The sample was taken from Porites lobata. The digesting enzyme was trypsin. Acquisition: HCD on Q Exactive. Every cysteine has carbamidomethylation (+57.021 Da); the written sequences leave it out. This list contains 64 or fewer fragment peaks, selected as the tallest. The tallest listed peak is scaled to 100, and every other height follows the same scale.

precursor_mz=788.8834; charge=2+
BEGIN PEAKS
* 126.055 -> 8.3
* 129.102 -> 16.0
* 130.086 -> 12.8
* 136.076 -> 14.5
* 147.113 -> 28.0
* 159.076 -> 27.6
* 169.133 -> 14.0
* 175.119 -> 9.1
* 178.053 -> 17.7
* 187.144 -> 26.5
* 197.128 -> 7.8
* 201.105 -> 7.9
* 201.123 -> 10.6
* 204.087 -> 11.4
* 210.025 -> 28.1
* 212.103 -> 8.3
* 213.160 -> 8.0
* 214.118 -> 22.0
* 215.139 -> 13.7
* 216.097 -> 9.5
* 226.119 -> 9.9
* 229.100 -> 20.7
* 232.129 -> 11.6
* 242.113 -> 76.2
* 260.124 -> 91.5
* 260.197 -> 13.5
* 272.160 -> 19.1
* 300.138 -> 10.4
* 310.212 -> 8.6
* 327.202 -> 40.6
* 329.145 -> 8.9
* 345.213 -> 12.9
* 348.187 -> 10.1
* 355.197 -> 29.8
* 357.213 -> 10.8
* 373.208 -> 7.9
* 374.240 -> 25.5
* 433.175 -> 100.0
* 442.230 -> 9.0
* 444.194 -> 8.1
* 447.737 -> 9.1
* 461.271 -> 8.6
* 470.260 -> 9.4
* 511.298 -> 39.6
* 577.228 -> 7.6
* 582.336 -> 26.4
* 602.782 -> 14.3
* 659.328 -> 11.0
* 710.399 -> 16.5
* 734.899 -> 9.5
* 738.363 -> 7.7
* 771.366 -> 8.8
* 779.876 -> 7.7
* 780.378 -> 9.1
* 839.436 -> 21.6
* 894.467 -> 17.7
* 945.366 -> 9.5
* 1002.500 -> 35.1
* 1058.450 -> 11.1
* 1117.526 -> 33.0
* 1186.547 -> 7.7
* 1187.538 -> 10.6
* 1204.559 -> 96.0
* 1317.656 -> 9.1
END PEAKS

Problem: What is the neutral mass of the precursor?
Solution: It is 1575.752 Da, since (m/z − 1.00728) × 2 gives that value.

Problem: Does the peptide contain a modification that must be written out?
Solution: Nope.

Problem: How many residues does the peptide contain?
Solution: Its length is 14 residues.

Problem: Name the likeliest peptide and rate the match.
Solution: TGTISDYEQAHNLK, probability 0.99

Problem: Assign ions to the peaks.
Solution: y1 (147.11), y2 (260.20), y3 (374.24), y4 (511.30), y5 (582.34), y6 (710.40), y7 (839.44), y8 (1002.50), y9 (1117.53), y10 (1204.56), y10++ (602.78), y11++ (659.33), y13++ (738.36), b2 (159.08), b3 (260.12), b4 (373.21), y1-H2O (129.10), y1-NH3 (130.09), y3-NH3 (357.21), y10-H2O (1186.55), y10-NH3 (1187.54), b3-H2O (242.11), b4-H2O (355.20), b5-H2O (442.23), a3 (232.13), a4 (345.21), parent-H2O++ (779.88), parent-NH3++ (780.38), internal TI-CO (187.14), internal TI-H2O (197.13), internal IS (201.12), internal TI (215.14), internal GTI (272.16), internal EQA (329.15), imm. Y (136.08)

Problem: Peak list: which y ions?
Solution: y1, y2, y3, y4, y5, y6, y7, y8, y9, y10, y11 and y13.

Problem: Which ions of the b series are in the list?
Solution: b2, b3 and b4.

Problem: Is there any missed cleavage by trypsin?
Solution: None were missed.

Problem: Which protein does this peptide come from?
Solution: Tr-type G domain-containing protein (PLOB_00020036, A0ABN8RKH9), residues 452 to 465.